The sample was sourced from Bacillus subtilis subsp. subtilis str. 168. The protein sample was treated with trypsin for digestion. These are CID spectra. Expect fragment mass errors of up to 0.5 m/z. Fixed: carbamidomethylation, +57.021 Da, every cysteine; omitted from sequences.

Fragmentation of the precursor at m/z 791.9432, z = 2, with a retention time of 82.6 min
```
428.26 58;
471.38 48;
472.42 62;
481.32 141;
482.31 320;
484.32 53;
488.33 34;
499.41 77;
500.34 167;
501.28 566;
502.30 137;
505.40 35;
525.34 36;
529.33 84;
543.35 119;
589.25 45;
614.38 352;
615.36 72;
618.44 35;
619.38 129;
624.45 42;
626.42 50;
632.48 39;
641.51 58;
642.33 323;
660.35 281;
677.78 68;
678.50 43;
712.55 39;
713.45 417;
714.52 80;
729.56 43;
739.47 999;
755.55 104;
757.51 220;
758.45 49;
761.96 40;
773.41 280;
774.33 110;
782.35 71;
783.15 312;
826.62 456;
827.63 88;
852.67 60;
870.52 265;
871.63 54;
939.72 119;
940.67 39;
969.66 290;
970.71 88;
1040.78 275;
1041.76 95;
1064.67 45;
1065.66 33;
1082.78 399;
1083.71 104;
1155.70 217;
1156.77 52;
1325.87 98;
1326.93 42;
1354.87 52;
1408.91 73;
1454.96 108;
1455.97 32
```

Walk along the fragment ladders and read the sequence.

In neutral form, the 2+ precursor at m/z 791.9432 has a mass of 1581.872 Da.

Reading from the C-terminal end, the y series starts at water plus a proton (19.018):
y 501.28: +482.26 = a stretch of undetermined residues
y 614.38: +113.10 = L/I
y 713.45: +99.07 = V
y 826.62: +113.17 = L/I
y 939.72: +113.10 = L/I
y 1040.78: +101.06 = T
y 1155.70: +114.92 = D
y 1325.87: +170.17 = a mass that would fit A + V, or G + L/I
y 1454.96: +129.09 = E
The last y ion falls 127.92 short of MH+, which corresponds to K/Q

Series: b; read from: N-terminus; start: a proton (1.007):
b 428.26: +427.25 = a stretch of undetermined residues
b 543.35: +115.09 = D
b 757.51: +214.16 = a mass that would fit D + V, or L/I + T
b 870.52: +113.01 = L/I
b 969.66: +99.14 = V
b 1082.78: +113.12 = L/I
b 1408.91: +326.13 = a mass that would fit Y + Y
The last b ion falls 155.96 short of MH+ minus water, which corresponds to R

So far the sequence reads (K/Q)E{170.17}DTLLVL{326.13}R, with masses in place of the unread parts. L stands for leucine or isoleucine, which have the same mass.

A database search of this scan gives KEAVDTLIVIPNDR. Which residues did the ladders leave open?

AV weighs 170.106, for the gap of 170.17.
PND weighs 326.123, for the gap of 326.13.
Calculated mass 1581.873 Da; observed 1581.872 Da.

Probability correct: 0.99
Marked peaks:
739.47,b7-H2O
501.28,y4
826.62,y7
713.45,y6
1082.78,b10
614.38,y5
783.15,prec-H2O++
969.66,b9
1040.78,y9
870.52,b8
757.51,b7
1155.70,y10
502.30,y4 isotope
543.35,b5
939.72,y8
1454.96,y13
1083.71,b10 isotope
1325.87,y12
1041.76,y9 isotope
970.71,b9 isotope
827.63,y7 isotope
714.52,y6 isotope
1408.91,b13
615.36,y5 isotope
852.67,b8-H2O
428.26,b4
871.63,b8 isotope
484.32,y4-NH3
1156.77,y10 isotope
626.42,b6-H2O
758.45,b7 isotope
1064.67,b10-H2O
729.56,a7
1326.93,y12 isotope
940.67,y8 isotope
525.34,b5-H2O
1455.97,y13 isotope